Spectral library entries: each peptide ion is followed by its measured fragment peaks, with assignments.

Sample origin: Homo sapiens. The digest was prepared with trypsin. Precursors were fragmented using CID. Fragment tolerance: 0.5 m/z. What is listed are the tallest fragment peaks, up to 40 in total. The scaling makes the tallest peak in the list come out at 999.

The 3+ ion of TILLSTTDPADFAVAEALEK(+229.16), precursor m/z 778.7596
505.3, 999 <y2>
859.0, 898 <b17²⁺>
915.6, 771 <b18²⁺>
376.3, 577 <y1>
618.2, 506 <y3>
845.2, 282 <b8>
823.4, 275 <b16²⁺>
767.0, 226
723.5, 218 <b14²⁺>
980.5, 217 <b19²⁺>
769.8, 203
979.7, 176
689.3, 166 <y4>
487.5, 158
759.0, 153 <b15²⁺>
730.2, 139 <b7>
947.7, 127 <y16²⁺>
506.3, 117 <y2 isotope>
818.4, 110 <y5>
1445.8, 100 <b14>
673.8, 99 <b13²⁺>
760.8, 97
600.2, 86 <y3-H2O>
377.3, 76 <y1 isotope>
850.0, 72 <b17-H2O²⁺>
619.3, 72 <y3 isotope>
801.2, 71 <y5-NH3>
872.3, 69 <y6-NH3>
1114.4, 67
953.3, 62
736.9, 59
441.3, 58 <b4>
750.1, 56 <b15-H2O²⁺>
889.3, 56 <y6>
840.9, 56
751.4, 56
671.6, 56
629.4, 55 <b6>
749.0, 55
971.4, 54
ID confidence: confident, 99%